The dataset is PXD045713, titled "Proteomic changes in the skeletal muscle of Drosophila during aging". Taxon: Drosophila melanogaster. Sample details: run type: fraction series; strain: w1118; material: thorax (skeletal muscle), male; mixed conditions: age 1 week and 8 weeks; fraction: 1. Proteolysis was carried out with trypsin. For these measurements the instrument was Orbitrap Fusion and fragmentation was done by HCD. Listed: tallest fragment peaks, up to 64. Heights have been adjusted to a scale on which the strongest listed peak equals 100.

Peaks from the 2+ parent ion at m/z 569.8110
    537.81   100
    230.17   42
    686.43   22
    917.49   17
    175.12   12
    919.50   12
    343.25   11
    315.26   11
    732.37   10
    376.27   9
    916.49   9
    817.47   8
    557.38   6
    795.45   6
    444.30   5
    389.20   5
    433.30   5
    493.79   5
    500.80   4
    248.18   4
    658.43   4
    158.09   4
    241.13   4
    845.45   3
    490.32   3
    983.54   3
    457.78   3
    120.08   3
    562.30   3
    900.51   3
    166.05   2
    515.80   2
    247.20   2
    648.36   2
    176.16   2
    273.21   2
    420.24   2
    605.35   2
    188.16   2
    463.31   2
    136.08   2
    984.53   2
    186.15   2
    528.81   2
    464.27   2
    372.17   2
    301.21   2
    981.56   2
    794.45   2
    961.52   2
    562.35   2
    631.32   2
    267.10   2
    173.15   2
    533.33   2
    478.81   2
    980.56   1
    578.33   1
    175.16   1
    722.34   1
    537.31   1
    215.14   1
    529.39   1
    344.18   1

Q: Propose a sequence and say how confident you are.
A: [+229.1629]-ITLEMM[+15.9949]R
Confidence: 95%
Alternatives: none in contention

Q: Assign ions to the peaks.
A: [(537.81, "precursor-CH4SO^2"), (230.17, "whole tag"), (686.43, "b4"), (175.12, "y1"), (343.25, "b1"), (315.26, "a1"), (732.37, "y6-CH4SO"), (817.47, "b5"), (557.38, "b3"), (444.30, "b2"), (389.20, "y3-CH4SO"), (658.43, "a4"), (158.09, "y1-NH3"), (900.51, "b6-CH4SO"), (631.32, "y5-CH4SO"), (529.39, "a3"), (344.18, "int TLE")]

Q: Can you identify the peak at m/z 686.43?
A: You are looking at b4 at m/z 686.43, which corresponds to the first 4 residues (ITLE), charge 1+.

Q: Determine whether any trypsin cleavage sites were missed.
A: It has none.

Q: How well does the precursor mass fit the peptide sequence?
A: Error -1.3 ppm vs. calculated m/z 569.8117.

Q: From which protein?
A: Proline dehydrogenase 1, mitochondrial (slgA, Q04499), residues 461 to 467.